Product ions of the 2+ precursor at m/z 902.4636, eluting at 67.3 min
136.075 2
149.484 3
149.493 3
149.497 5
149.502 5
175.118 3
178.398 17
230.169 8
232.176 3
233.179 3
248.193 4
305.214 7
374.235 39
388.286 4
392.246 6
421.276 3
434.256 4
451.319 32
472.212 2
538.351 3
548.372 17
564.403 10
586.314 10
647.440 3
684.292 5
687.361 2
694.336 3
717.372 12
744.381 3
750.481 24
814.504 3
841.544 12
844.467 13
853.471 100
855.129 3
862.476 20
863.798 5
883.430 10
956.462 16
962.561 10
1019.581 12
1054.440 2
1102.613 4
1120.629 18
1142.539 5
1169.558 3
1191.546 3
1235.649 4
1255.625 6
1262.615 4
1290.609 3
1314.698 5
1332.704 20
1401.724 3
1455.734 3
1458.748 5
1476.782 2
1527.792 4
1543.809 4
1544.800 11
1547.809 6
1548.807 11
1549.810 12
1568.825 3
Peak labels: {"intact tag": 305.214, "y1": 451.319, "b1": 472.212, "y2": 564.403, "b3-H3PO4": 586.314, "b3": 684.292, "b4-H3PO4": 687.361, "b5-H3PO4": 744.381, "y3": 750.481, "p-H3PO4 2+": 853.471, "b7-H3PO4": 956.462, "y5": 962.561, "y6": 1019.581, "b7": 1054.440, "y7-H2O": 1102.613, "y7": 1120.629, "b8-H3PO4": 1142.539, "y8": 1235.649, "b9-H3PO4": 1255.625, "y9-H2O": 1314.698, "y9": 1332.704}
Shortlist: {"[+304.2071]-S[+79.9663]PDTGPDWLK[+304.2071]": 0.99}
Precursor error: +1.4 ppm; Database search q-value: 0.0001; Protein match: Histone-lysine N-methyltransferase 2D (KMT2D, O14686); Taxon: Homo sapiens; Precursor neutral mass: 1802.913 Da

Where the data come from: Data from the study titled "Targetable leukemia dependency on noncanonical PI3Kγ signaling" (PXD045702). Species sampled: Homo sapiens. Recorded for this sample: extract: phosphopeptide enrichment (Fe-NTA). The enzyme used for digestion was trypsin. Acquired on Orbitrap Fusion Lumos with HCD.